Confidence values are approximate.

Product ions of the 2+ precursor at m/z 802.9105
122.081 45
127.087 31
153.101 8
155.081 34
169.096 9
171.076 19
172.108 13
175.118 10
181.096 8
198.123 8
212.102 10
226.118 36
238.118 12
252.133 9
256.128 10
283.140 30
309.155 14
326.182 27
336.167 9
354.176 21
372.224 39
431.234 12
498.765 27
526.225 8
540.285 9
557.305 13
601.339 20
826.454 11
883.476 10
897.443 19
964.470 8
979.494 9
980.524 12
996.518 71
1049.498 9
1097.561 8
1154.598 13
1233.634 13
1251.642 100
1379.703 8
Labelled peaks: {"175.12": "y1 +R", "996.52": "y10", "498.77": "y10^2+", "1097.56": "y11 +T", "1154.60": "y12 +G", "1251.64": "y13 +P", "1379.70": "y15 +GA", "155.08": "b2 +GP", "226.12": "b3 +A", "283.14": "b4 +G", "354.18": "b5 +A", "979.49": "y10-NH3", "540.29": "y11-H2O^2+", "1233.63": "y13-H2O", "336.17": "b5-H2O", "127.09": "a2", "198.12": "a3", "326.18": "a5", "169.10": "int PA", "238.12": "int PGT-H2O", "252.13": "int PGP", "256.13": "int PGT"}
Rank 1: GPAGAPGTPGPQGISGQR
Confidence: 0.90
Modifications: none
Formula: C67H109N23O23
Theoretical neutral mass: 1603.8067 Da
Error: -0.1 ppm
Intensity explained: 65%
Cleavage: one end was not made by the enzyme

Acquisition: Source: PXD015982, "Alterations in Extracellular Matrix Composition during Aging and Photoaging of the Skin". The study examines how intrinsic aging and photoaging change the proteomic composition of the human dermal extracellular matrix. Skin from six donors in two groups (likely young and aged) was sampled at the hip, the inner arm (sun-protected) and the forearm (sun-exposed). Each sample was split into sequential cellular, soluble ECM and insoluble ECM fractions, which were analysed separately. Sample details: organism: Homo sapiens; material: skin, forearm (sun-exposed); extract: insoluble ECM fraction (CNBr digest). Proteolysis was carried out with trypsin. The peptide ions were fragmented by HCD; the mass spectrometer was LTQ Orbitrap Velos.